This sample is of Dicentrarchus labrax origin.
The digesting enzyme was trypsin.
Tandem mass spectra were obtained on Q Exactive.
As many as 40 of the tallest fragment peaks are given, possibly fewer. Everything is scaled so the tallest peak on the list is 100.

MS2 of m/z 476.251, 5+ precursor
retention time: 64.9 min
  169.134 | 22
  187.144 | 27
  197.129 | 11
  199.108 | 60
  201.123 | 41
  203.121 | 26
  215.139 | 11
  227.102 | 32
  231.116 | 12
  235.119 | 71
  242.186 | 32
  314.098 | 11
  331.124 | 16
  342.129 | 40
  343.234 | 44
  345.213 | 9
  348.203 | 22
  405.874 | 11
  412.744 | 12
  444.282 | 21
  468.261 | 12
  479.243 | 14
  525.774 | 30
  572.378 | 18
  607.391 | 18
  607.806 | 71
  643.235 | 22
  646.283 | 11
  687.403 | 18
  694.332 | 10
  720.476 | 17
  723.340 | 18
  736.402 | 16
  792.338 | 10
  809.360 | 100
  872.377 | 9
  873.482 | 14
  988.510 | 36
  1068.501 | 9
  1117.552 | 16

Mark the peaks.
y3+	343.23
y4+	444.28
y5+	572.38
y6+	687.40
y7+	873.48
y8+	988.51
y9+	1117.55
y10++	607.81
b2+	242.19
b8++	468.26
b9++	525.77
int(SQD)	331.12
int(PED)	342.13
int(PHL)	348.20
int(PHLM)	479.24
int(PEDWD)	643.24
int(PHLMSQ)	694.33

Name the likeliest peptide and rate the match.
LKPHLMSQDIPEDWDKTPVK, probability 0.99

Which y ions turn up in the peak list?
y3, y4, y5, y6, y7, y8, y9 and y10.

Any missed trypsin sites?
Cleavage did not occur after K16; the total is 1.